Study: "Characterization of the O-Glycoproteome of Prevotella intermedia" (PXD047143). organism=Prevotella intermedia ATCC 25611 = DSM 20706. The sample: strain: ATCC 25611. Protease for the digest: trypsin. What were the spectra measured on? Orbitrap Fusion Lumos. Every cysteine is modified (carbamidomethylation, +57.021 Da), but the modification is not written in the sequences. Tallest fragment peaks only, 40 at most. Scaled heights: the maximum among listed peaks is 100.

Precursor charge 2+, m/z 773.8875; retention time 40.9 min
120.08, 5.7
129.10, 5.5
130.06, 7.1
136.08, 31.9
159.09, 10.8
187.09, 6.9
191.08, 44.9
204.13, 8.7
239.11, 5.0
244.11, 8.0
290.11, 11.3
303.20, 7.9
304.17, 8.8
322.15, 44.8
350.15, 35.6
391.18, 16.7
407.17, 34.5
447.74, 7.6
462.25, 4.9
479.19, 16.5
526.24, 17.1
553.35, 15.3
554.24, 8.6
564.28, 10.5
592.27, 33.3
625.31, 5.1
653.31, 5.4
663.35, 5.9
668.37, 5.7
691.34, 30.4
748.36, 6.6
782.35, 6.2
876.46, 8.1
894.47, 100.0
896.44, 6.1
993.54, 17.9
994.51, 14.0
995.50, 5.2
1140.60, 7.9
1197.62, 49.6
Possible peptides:
- YWGFVPEDHIVGK (99%)
Monoisotopic mass: 1545.7616 Da
Precursor error: -0.8 ppm
Share of listed intensity explained: 80%
Bonds covered: 8 of 12
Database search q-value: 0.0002
Fragment assignments:
120.08, 5.7 immonium F
129.10, 5.5 y1-H2O
130.06, 7.1 n/a
136.08, 31.9 immonium Y
159.09, 10.8 immonium W
187.09, 6.9 n/a
191.08, 44.9 n/a
204.13, 8.7 y2
239.11, 5.0 n/a
244.11, 8.0 internal-WG
290.11, 11.3 n/a
303.20, 7.9 y3
304.17, 8.8 internal-GFV
322.15, 44.8 a2
350.15, 35.6 b2
391.18, 16.7 internal-WGF
407.17, 34.5 b3
447.74, 7.6 y8++
462.25, 4.9 n/a
479.19, 16.5 internal-PEDH
526.24, 17.1 a4
553.35, 15.3 y5
554.24, 8.6 b4
564.28, 10.5 n/a
592.27, 33.3 internal-PEDHI
625.31, 5.1 a5
653.31, 5.4 b5
663.35, 5.9 n/a
668.37, 5.7 y6
691.34, 30.4 internal-PEDHIV
748.36, 6.6 n/a
782.35, 6.2 n/a
876.46, 8.1 y8-H2O
894.47, 100.0 y8
896.44, 6.1 n/a
993.54, 17.9 y9
994.51, 14.0 n/a
995.50, 5.2 n/a
1140.60, 7.9 y10
1197.62, 49.6 y11